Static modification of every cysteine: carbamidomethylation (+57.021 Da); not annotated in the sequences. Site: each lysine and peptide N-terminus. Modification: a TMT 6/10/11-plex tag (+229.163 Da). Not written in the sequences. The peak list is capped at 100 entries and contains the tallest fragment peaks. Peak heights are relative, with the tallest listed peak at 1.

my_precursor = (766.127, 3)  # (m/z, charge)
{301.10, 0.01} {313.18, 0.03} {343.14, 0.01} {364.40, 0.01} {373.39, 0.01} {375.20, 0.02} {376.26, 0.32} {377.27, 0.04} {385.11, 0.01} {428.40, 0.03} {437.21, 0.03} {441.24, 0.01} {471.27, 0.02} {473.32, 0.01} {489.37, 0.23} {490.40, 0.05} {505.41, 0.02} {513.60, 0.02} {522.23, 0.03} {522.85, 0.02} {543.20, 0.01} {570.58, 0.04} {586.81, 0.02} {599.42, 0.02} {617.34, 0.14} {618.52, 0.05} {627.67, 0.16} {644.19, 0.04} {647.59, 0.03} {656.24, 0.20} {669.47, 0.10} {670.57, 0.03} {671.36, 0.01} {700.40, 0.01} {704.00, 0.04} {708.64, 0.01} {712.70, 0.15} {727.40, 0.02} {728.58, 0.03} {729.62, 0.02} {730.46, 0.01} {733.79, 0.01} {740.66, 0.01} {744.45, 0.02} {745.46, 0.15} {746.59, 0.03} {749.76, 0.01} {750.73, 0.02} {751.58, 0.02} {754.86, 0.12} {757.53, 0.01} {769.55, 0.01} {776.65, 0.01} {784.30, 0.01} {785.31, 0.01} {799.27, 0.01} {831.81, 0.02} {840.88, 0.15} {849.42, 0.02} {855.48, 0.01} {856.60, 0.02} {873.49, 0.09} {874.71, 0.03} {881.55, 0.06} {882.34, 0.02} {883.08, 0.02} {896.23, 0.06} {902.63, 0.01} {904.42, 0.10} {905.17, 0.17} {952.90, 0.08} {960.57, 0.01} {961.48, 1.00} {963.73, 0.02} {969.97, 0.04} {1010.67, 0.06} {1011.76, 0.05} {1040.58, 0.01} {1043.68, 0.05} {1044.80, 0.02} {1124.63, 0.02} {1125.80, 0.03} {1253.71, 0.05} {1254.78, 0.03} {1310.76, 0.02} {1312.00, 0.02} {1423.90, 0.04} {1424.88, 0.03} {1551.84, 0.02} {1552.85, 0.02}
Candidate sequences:
  IQVVVLENEGLQQQLK, probability 99%
Cleavages seen: 12 of 15; Source protein: Serologically defined colon cancer antigen 8 (SDCCAG8, Q86SQ7); Position in protein: 150-165; Taxon: Homo sapiens; Observed mass: 2295.359 Da
Ions assigned:
mz,ion
376.26,y1+
377.27,y1+ isotope
437.21,y5++
471.27,b2+
489.37,y2+
490.40,y2+ isotope
522.23,y7++
586.81,y8++
617.34,y3+
627.67,b9++
656.24,b10++
669.47,b4+
670.57,b4+ isotope
712.70,b11++
745.46,y4+
746.59,y4+ isotope
840.88,b13++
873.49,y5+
881.55,b6+
904.42,b14++ or y14-H2O++
961.48,b15++
1010.67,b7+
1043.68,y7+
1044.80,y7+ isotope
1124.63,b8+
1253.71,b9+
1254.78,b9+ isotope
1310.76,b10+
1423.90,b11+
1424.88,b11+ isotope
1551.84,b12+

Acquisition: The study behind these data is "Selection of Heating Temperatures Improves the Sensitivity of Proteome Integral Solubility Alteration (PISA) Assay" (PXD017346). This sample is of Homo sapiens origin. Sample conditions: material: cell line lysate. Proteins were subjected to digestion with trypsin. Precursors were fragmented using CID; instrument: Orbitrap Fusion. Fragment masses are of low resolution, good to about 0.5 m/z.